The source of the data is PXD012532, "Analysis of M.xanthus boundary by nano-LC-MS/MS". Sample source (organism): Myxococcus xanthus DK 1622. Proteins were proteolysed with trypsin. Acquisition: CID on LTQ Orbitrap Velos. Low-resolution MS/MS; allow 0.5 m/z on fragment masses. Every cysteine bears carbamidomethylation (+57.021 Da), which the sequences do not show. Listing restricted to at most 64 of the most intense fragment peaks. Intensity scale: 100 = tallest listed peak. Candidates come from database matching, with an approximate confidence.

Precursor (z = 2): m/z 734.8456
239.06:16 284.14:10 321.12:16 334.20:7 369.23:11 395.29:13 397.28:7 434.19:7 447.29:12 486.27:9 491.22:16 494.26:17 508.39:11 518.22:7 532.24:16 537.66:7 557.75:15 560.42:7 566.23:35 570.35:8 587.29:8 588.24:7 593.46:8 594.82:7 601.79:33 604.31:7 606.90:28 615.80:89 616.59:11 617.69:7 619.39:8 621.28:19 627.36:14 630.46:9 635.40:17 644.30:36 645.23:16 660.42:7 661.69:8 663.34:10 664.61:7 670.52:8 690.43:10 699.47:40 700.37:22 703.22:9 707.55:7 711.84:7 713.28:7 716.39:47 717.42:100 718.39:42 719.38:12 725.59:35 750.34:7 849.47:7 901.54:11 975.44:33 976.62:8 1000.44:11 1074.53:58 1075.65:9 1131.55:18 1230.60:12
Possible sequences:
1) SFYQHSPQVGVGY, 99%
Chemical formula: C68H93N17O20
Precursor mass error: -1.1 ppm
Intensity explained: 40%
Cleavages seen: 7 of 12
Observed mass: 1467.677 Da
Order not shown by the fragments: S1-H5, P7-Q8
Assigned peaks: 239.06: y2 | 321.12: y3-NH3 | 395.29: y4 | 494.26: y5 | 566.23: b10 2+ | 604.31: y6-H2O | 615.80: b11 2+ | 635.40: a5 or b12-H2O 2+ | 644.30: b12 2+ | 663.34: b5 | 719.38: y7 | 725.59: parent-H2O 2+ | 750.34: b6 | 975.44: b8 | 976.62: b8 isotope | 1074.53: b9 | 1075.65: b9 isotope | 1131.55: b10 | 1230.60: b11